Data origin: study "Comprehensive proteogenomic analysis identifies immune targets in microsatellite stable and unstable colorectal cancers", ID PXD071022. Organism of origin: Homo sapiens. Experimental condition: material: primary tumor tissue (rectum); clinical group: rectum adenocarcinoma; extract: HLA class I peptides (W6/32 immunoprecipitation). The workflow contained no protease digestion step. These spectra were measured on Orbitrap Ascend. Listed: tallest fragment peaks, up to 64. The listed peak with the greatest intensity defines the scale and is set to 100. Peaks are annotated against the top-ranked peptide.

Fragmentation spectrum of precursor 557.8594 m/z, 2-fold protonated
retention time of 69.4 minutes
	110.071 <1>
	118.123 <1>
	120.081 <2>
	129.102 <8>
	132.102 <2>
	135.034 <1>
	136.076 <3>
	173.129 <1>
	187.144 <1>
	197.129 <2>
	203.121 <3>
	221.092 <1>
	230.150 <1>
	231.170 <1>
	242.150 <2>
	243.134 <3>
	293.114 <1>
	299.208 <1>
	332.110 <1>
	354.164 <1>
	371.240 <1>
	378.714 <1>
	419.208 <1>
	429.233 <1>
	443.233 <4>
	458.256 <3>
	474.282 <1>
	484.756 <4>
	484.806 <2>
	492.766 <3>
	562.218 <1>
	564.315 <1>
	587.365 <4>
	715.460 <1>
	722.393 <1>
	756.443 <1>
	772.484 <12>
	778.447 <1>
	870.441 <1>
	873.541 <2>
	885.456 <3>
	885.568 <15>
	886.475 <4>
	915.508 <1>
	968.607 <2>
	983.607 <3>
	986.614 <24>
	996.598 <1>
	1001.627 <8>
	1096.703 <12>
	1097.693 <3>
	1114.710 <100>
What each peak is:
* 1114.71 = prec
* 986.61 = y8
* 885.57 = y7
* 772.48 = y6
* 587.37 = y4
* 983.61 = b8
* 484.81 = y8-H2O^2
* 132.10 = y1
* 968.61 = y8-H2O
* 474.28 = y3
* 299.21 = internal LGK
* 230.15 = b2
* 715.46 = y5
Top hit: KTLGKLWRL
Conf.: 0.99
Monoisotopic mass: 1113.7022 Da
Precursor error: +1.8 ppm
Backbone bonds with an ion: 7 of 8
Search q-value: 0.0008
Observed mass: 1113.704 Da
Residues whose order the peaks leave open: W7-R8